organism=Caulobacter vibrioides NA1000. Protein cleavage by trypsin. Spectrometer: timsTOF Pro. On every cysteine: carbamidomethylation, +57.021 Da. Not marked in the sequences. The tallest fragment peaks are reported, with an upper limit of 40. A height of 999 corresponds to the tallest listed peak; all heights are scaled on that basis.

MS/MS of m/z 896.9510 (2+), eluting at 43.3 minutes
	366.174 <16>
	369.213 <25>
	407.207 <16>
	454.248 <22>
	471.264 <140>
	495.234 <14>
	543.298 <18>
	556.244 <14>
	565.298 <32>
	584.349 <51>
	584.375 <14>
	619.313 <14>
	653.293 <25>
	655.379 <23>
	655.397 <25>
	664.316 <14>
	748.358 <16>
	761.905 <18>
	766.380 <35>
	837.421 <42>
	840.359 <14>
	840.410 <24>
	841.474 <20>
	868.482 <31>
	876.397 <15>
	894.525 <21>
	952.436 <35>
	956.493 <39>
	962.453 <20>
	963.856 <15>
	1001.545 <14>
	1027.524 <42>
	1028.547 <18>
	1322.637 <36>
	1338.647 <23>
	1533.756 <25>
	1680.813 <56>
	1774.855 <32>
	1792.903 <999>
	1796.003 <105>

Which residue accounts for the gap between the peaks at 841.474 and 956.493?
Here the gap is 115.019, a match for aspartate (D) with its residue mass of 115.027.

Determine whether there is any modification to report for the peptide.
No modifications to list.

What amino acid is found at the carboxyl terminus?
Arginine, written R.

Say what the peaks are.
471.26	y4
584.35	y5 +L
655.40	y6 +A
841.47	y7 +W
956.49	y8 +D
1027.52	y9 +A
840.41	y15^2+
369.21	b4
619.31	b6 +SY
766.38	b7 +F
837.42	b8 +A
952.44	b9 +D
1322.64	b12 +WAL
454.25	y4-NH3
748.36	b7-H2O
1792.90	precursor
653.29	int PTGSYF

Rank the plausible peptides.
LPTGSYFADWALPQAR, firm, 99%

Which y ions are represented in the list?
y4, y5, y6, y7, y8, y9 and y15.